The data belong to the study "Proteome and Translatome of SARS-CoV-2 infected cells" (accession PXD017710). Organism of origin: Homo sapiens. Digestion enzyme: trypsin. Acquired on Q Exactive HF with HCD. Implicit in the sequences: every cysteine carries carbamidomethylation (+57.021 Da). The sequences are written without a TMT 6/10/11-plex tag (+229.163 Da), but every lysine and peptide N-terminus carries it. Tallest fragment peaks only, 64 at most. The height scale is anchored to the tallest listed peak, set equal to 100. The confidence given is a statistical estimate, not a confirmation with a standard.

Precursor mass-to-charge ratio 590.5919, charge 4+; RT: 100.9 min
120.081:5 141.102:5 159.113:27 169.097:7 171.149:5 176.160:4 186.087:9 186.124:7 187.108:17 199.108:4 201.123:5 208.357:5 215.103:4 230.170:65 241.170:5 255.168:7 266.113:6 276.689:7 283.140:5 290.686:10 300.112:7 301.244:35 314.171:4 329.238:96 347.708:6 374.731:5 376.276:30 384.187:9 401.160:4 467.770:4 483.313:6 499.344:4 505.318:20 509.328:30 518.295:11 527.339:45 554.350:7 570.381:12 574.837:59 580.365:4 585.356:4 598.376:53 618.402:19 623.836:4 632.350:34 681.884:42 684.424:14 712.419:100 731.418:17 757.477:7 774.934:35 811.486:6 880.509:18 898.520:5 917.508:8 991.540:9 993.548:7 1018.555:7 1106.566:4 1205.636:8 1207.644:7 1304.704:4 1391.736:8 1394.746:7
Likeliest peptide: VPTANVSVVDLTCRLEK
Assignment confidence: 99%
Modifications: only the fixed ones
Intensity explained: 83%
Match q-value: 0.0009
Taxon: Homo sapiens
Order not fixed by the main ion series: P2-T3, C13-R14
Explained peaks:
120.081 5 unassigned
141.102 5 unassigned
159.113 27 int(VS-CO)
169.097 7 int(VS-H2O)
171.149 5 unassigned
176.160 4 unassigned
186.087 9 int(AN)
186.124 7 unassigned
187.108 17 int(VS)
199.108 4 int(PT)
201.123 5 unassigned
208.357 5 unassigned
215.103 4 int(VD)
230.170 65 cleaved tag
241.170 5 unassigned
255.168 7 unassigned
266.113 6 unassigned
276.689 7 unassigned
283.140 5 unassigned
290.686 10 unassigned
300.112 7 unassigned
301.244 35 a1
314.171 4 int(VVD)
329.238 96 b1
347.708 6 unassigned
374.731 5 unassigned
376.276 30 y1
384.187 9 int(PTAN)
401.160 4 unassigned
467.770 4 y5++
483.313 6 unassigned
499.344 4 a3
505.318 20 y2
509.328 30 b3-H2O
518.295 11 y6++
527.339 45 b3
554.350 7 unassigned
570.381 12 a4
574.837 59 y7++
580.365 4 b4-H2O
585.356 4 unassigned
598.376 53 b4
618.402 19 y3
623.836 4 y8-NH3++
632.350 34 y8++
681.884 42 y9++
684.424 14 a5
712.419 100 b5
731.418 17 y10++
757.477 7 y4-NH3
774.934 35 y11++
811.486 6 b6
880.509 18 b7-H2O
898.520 5 b7
917.508 8 y5-NH3
991.540 9 unassigned
993.548 7 unassigned
1018.555 7 y6-NH3
1106.566 4 unassigned
1205.636 8 unassigned
1207.644 7 unassigned
1304.704 4 unassigned
1391.736 8 unassigned
1394.746 7 unassigned